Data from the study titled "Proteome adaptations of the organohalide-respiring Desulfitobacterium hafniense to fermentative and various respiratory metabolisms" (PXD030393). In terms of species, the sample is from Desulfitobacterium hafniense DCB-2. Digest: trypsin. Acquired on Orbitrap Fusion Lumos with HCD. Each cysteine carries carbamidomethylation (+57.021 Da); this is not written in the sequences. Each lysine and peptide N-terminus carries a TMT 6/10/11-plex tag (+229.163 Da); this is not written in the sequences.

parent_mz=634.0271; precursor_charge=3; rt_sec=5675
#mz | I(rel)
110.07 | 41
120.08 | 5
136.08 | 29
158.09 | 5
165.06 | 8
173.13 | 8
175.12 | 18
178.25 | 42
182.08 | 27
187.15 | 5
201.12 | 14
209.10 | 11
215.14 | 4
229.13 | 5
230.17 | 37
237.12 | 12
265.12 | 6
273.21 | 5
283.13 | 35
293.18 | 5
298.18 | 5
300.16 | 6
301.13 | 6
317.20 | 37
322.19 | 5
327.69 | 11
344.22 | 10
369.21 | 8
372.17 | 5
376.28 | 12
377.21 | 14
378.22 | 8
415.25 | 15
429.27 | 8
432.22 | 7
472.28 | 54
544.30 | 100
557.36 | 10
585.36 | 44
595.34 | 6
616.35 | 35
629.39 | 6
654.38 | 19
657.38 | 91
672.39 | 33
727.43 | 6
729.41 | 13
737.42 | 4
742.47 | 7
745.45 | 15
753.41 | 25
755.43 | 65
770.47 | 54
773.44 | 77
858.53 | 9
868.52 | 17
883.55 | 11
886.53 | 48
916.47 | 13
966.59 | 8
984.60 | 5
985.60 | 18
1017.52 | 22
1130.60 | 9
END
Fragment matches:
mz,ion
175.12,y1
317.20,y3
432.22,y4
616.35,y6
753.41,y7
377.21,y7(2+)
916.47,y8
1017.52,y9
1130.60,y10
429.27,b3
544.30,b4
657.38,b5
770.47,b6
883.55,b7
984.60,b8
158.09,y1-NH3
229.13,y2-NH3
966.59,b8-H2O
273.21,a1
629.39,a5
742.47,a6
187.15,int IT-CO
209.10,int HA
215.14,int IT
237.12,int TY-CO
265.12,int TY
300.16,int ADL
301.13,int YH
322.19,int HAL
372.17,int YHA
110.07,imm(H)
136.08,imm(Y)
230.17,tag ion
Sequence: AGADLIITYHALDAAR, probability 99%
PTMs: only the fixed ones
Molecular formula: C82[13C]4H139N22[15N]O25
Theoretical neutral mass: 1899.0417 Da
Precursor mass error: +9.3 ppm
Explained intensity: 50%
Bond coverage: 11 of 15
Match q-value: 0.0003
Organism: Desulfitobacterium hafniense
Measured neutral mass: 1899.059 Da
Stretches of unproven order: A1-A3, A11-L12